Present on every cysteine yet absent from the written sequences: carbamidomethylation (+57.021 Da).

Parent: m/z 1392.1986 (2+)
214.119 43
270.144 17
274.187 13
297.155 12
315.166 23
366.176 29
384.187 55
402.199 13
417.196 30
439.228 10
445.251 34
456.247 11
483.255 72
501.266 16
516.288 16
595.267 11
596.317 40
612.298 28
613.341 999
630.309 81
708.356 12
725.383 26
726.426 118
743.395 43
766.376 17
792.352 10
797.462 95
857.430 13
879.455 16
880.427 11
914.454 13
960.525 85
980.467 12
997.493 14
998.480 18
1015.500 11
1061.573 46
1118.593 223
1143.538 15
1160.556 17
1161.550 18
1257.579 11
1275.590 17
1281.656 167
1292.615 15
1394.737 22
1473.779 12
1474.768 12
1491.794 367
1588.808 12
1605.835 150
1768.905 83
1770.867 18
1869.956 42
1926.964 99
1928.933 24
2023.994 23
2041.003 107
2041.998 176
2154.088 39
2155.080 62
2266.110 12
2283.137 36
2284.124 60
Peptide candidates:
* NVTSVEINGTYNPIYGTYAIPAGNVR (very high)
Chemical formula: C124H191N33O40
Calculated mass: 2782.3926 Da
Precursor mass error: -3.6 ppm
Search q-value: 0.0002
Neutral mass: 2782.383 Da
Order not fixed by the main ion series: N1-V2, G23-N24, V25-R26
Fragment matches: 214.119 b(2), 274.187 y(2), 297.155 b(3)-H2O, 315.166 b(3), 384.187 b(4)-H2O, 402.199 b(4), 417.196 int TSVE, 439.228 int PAGNV, 445.251 y(4), 456.247 int VEIN, 483.255 b(5)-H2O, 501.266 b(5), 516.288 y(5), 596.317 y(6)-NH3, 612.298 b(6)-H2O, 613.341 y(6), 630.309 b(6), 725.383 b(7)-H2O, 726.426 y(7), 743.395 b(7), 797.462 y(8), 857.430 b(8), 914.454 b(9), 960.525 y(9), 997.493 b(10)-H2O, 998.480 b(10)-NH3, 1015.500 b(10), 1061.573 y(10), 1118.593 y(11), 1160.556 b(11)-H2O, 1161.550 b(11)-NH3, 1275.590 b(12)-NH3, 1281.656 y(12), 1292.615 b(12), 1394.737 y(13), 1473.779 y(14)-H2O, 1474.768 y(14)-NH3, 1491.794 y(14), 1588.808 y(15)-NH3, 1605.835 y(15), 1768.905 y(16), 1869.956 y(17), 1926.964 y(18), 2023.994 y(19)-NH3, 2041.003 y(19), 2041.998 y(19) M+1, 2154.088 y(20), 2155.080 y(20) M+1, 2266.110 y(21)-NH3, 2283.137 y(21), 2284.124 y(21) M+1

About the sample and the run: The origin of the sample is Segatella baroniae B14. Prevotella bryantii B14 was grown anaerobically with or without monensin (ethanol vehicle control) and sampled over 72 h for label-free proteomics. The design compares monensin-treated and control cultures across time points, with triplicate cultures. Experimental condition: strain: B14; material: cells; medium: M2-B. The peptides come from proteins digested with trypsin. Acquired on Q Exactive HF with HCD.